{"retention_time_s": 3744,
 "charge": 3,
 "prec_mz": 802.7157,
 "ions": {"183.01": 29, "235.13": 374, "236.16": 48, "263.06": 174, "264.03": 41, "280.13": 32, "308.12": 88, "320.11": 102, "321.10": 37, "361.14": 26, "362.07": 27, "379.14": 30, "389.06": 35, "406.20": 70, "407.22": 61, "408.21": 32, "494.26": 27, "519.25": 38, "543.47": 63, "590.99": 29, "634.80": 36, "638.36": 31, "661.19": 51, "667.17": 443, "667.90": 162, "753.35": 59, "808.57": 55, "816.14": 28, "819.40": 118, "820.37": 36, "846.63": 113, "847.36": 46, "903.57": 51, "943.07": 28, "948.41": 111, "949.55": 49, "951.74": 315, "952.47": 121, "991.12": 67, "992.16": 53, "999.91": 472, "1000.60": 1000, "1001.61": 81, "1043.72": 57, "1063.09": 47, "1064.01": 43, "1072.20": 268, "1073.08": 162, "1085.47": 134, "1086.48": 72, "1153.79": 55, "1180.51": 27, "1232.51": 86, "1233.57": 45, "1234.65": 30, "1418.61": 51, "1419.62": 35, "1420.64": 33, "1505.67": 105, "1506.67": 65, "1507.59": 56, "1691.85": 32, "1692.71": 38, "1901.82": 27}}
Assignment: VYGSPPISVSWFHEGNEISSGR selected as M+1 (confidence 30%); else VYGSPPISVSWFHEGN(deam)EISSGR (confidence 15%); else other (confidence 55%)
Either deamidation, or the instrument picked a heavier isotope.
Interpreted peaks (top candidate):
- y4+, 406.20
- y5+, 519.25
- y8+, 819.40
- y9+, 948.41
- y10+, 1085.47
- y10++, 543.47
- y11+, 1232.51
- y12+, 1418.61
- y13+, 1505.67
- y13++, 753.35
- y15+, 1691.85
- y15++, 846.63
- y17+, 1901.82
- y17++, 951.74
- y18++, 999.91
- y18+++, 667.17
- y19++, 1043.72
- y20++, 1072.20
- y21++, 1153.79
- b2+, 263.06
- b3+, 320.11
- b18++, 1000.60
- y18-H2O++, 991.12
- y20-H2O++, 1063.09
- a2+, 235.13
- a4+, 379.14
- y8+ M+1, 820.37
- y9+ M+1, 949.55
- y10+ M+1, 1086.48
- y11+ M+1, 1233.57
- y12+ M+1, 1419.62
- y13+ M+1, 1506.67
- y15+ M+1, 1692.71

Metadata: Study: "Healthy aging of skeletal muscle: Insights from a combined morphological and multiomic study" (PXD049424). The sample is from Homo sapiens. Recorded for this sample: material: skeletal muscle biopsy; clinical group: healthy (no neuromuscular disorder); extract: whole tissue protein lysate, tryptic digest. Peptides were produced with trypsin as the protease. Peptides were fragmented with HCD and the spectra were recorded on Orbitrap Fusion Lumos. Low-resolution MS/MS; allow 0.5 m/z on fragment masses.